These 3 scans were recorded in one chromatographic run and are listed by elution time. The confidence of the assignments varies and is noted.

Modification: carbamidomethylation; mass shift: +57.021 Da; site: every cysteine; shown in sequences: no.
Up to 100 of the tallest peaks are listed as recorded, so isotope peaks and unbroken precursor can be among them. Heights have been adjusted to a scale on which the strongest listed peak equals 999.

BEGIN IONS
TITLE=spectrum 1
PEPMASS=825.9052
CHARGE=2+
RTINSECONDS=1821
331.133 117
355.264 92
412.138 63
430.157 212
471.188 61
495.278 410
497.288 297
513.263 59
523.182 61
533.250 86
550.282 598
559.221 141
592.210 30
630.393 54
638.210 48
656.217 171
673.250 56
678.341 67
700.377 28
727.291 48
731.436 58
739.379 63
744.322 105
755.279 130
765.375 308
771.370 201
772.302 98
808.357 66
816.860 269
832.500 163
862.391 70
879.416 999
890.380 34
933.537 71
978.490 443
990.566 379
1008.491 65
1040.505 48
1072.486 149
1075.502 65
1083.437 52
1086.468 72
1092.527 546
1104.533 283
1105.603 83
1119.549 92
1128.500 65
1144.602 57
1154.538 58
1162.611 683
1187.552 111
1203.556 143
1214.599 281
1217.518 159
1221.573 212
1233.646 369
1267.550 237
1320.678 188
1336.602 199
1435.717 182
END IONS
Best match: TNDSAGDGTTTASILAR
Probability: 99%
Next best: none found
Assignments: 630.393 [y6]; 731.436 [y7]; 832.500 [y8]; 933.537 [y9]; 990.566 [y10]; 1105.603 [y11]; 1162.611 [y12]; 1233.646 [y13]; 1320.678 [y14]; 1435.717 [y15]; 1144.602 [y12-H2O]; 471.188 [b5-H2O]

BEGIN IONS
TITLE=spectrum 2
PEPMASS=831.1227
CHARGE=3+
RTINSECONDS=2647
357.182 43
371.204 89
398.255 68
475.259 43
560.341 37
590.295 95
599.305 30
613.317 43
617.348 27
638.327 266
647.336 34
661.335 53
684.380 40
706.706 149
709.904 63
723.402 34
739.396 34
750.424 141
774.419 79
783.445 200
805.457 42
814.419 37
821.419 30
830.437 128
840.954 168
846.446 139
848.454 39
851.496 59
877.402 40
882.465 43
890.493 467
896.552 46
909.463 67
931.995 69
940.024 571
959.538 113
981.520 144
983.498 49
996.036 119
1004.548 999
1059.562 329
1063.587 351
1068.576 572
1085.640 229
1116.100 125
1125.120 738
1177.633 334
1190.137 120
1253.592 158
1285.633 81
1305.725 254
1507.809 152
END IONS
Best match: LELQEVVDFLKNPDKYTALGAK
Probability: 99%
Next best: none found
Assignments: 560.341 [y6]; 723.402 [y7]; 851.496 [y8]; 1063.587 [y10]; 1177.633 [y11]; 1305.725 [y12]; 709.904 [y13 2+]; 783.445 [y14 2+]; 840.954 [y15 2+]; 890.493 [y16 2+]; 940.024 [y17 2+]; 1004.548 [y18 2+]; 1068.576 [y19 2+]; 1125.120 [y20 2+]; 613.317 [b5]; 475.259 [y9-NH3 2+]; 996.036 [y18-NH3 2+]; 1059.562 [y19-H2O 2+]; 1116.100 [y20-H2O 2+]; 909.463 [b8-NH3]; 1507.809 [b13-H2O]

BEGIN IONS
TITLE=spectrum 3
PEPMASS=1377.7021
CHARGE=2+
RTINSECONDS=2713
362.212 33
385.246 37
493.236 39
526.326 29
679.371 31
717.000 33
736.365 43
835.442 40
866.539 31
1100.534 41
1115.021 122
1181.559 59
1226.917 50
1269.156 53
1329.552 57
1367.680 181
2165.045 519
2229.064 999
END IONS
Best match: GLELIPSENFTSVSVM[+15.9949]QAVGSVMTNK
Probability: 60%
Next best: none found
Assignments: 493.236 [y4]; 736.365 [y7]; 835.442 [y8]; 1181.559 [y11]; 1367.680 [y13]; 2229.064 [y21]; 1115.021 [y21 2+]; 526.326 [b5]; 2165.045 [y21-CH4SO]

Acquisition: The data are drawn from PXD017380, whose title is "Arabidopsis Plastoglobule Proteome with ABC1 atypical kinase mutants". The sample derives from Arabidopsis thaliana. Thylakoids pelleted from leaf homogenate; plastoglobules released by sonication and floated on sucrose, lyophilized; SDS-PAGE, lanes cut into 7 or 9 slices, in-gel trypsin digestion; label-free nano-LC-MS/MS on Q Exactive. Experimental condition: strain: Col-0; time: 2.5 weeks growth; medium: soil, 16 hour photoperiod. The protease here was trypsin. What were the spectra measured on? Q Exactive.